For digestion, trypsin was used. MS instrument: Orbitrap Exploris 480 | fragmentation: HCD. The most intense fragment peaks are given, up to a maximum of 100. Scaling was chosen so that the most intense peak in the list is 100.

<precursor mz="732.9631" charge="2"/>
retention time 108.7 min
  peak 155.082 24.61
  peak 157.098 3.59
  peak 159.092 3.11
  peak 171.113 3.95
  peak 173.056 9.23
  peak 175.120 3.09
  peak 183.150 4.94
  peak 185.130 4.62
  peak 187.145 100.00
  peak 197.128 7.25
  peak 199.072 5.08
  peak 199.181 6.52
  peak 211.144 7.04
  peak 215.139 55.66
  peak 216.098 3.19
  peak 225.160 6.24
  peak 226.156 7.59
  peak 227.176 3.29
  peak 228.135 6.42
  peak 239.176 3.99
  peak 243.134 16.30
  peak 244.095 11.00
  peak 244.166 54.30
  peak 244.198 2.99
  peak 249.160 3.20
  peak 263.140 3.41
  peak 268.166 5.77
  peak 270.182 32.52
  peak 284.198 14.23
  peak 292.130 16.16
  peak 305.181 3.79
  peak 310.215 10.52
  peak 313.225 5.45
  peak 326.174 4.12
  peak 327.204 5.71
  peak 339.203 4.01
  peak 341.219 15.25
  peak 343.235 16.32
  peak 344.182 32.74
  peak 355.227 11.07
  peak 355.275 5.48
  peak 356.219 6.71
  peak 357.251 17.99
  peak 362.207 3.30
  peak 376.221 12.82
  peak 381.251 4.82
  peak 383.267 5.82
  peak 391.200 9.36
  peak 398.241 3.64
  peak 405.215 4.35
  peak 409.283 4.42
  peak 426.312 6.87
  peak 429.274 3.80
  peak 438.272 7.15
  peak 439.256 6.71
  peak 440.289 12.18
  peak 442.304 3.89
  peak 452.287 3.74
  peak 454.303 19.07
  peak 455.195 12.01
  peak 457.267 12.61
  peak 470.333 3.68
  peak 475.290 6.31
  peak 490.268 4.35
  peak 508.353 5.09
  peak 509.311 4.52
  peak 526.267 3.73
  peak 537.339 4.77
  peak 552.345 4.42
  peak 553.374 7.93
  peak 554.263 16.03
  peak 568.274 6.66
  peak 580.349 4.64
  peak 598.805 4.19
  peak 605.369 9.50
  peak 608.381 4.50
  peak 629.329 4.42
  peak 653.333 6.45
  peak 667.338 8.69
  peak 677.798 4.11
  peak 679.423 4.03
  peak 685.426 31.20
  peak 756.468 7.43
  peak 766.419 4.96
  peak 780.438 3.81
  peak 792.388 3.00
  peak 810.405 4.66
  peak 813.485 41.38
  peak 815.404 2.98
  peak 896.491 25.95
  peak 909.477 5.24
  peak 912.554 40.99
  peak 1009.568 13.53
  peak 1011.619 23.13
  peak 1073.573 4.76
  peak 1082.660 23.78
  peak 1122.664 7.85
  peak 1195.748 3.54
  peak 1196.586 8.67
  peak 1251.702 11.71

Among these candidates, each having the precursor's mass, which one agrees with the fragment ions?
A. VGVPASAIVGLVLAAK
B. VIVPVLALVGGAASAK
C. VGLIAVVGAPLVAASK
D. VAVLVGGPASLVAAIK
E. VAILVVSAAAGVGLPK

Choice C, VGLIAVVGAPLVAASK. b and y ions with a match: 2 for A, 4 for B, 15 for C, 5 for D and 4 for E.

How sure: 99%
Matched peaks: 157.098 b2, 228.135 int. VGA, 270.182 b3, 284.198 int. GLI, 305.181 y3, 310.215 int. PLV, 327.204 int. AVVG, 339.203 int. GAPL, 376.221 y4, 381.251 int. APLV, 383.267 b4, 398.241 y9-H2O²⁺, 426.312 a5, 452.287 int. PLVAA, 454.303 b5, 475.290 y5, 553.374 b6, 685.426 y7, 756.468 y8, 813.485 y9, 912.554 y10, 1011.619 y11, 1082.660 y12, 1195.748 y13